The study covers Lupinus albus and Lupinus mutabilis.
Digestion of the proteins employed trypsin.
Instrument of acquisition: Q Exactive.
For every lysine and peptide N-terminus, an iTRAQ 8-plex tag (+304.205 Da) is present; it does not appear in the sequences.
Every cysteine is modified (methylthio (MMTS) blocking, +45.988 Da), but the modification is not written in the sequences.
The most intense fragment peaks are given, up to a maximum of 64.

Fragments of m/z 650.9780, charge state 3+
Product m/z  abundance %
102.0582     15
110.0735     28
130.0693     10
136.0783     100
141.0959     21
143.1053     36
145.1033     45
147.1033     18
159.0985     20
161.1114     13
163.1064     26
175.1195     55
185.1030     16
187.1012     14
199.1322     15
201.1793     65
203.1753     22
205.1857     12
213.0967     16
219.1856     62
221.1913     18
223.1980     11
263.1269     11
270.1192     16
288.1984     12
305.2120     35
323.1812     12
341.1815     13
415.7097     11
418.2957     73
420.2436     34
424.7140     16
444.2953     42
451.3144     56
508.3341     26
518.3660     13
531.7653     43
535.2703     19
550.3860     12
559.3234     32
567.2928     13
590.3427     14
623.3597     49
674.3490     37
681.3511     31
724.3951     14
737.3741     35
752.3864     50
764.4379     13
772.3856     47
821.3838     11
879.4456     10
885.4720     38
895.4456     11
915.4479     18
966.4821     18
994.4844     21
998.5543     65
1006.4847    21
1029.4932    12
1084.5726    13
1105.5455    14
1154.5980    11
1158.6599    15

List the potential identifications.
FGN[Deamidated]GAYNTM[Oxidation]DN[Deamidated]GVLR - 95%

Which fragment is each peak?
136.0783 (immonium Y), 175.1195 (y1), 752.3864 (b5), 444.2953 (y4), 674.3490 (y6), 305.2120 (intact tag), 559.3234 (y5), 681.3511 (b4), 915.4479 (b6), 724.3951 (a5), 1029.4932 (b7), 288.1984 (y2), 821.3838 (y7)

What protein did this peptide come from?
Acyl-coenzyme A oxidase (Lalb_Chr05g0221141, A0A6A4QJY4, Lupinus albus), residues 230 to 244 (other genes whose proteins hold it: 5).